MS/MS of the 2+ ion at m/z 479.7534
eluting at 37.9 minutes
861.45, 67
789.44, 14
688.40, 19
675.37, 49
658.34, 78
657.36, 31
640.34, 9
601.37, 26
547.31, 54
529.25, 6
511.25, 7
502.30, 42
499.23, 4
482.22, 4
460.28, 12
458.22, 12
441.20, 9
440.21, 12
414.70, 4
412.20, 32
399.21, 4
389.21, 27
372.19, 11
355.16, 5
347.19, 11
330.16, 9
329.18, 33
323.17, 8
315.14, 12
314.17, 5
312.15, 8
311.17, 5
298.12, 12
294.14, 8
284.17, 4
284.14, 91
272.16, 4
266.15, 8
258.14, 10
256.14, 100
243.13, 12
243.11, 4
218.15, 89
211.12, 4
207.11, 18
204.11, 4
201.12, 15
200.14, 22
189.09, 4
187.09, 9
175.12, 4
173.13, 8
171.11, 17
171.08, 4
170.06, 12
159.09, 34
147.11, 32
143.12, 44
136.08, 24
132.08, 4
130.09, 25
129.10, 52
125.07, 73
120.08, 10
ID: PWQSLEAK
ID confidence: 99%
Modified residues: none; Intensity explained: 63%; Cleavages seen: 7 of 7; Stretches of unproven order: none
Labelled peaks: y1 at 147.11, y2 at 218.15, y3 at 347.19, y4 at 460.28, y5 at 547.31, y6 at 675.37, y7 at 861.45, b2 at 284.14, b3 at 412.20, b4 at 499.23, y1-H2O at 129.10, y1-NH3 at 130.09, y2-H2O at 200.14, y2-NH3 at 201.12, y3-H2O at 329.18, y3-NH3 at 330.16, y6-H2O at 657.36, y6-NH3 at 658.34, a2 at 256.14, internal LE at 243.13, internal LEA at 314.17, internal WQ at 315.14, internal QSLE at 458.22, immonium W at 159.09

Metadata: Derived from Homo sapiens. Peptide fragmentation: HCD.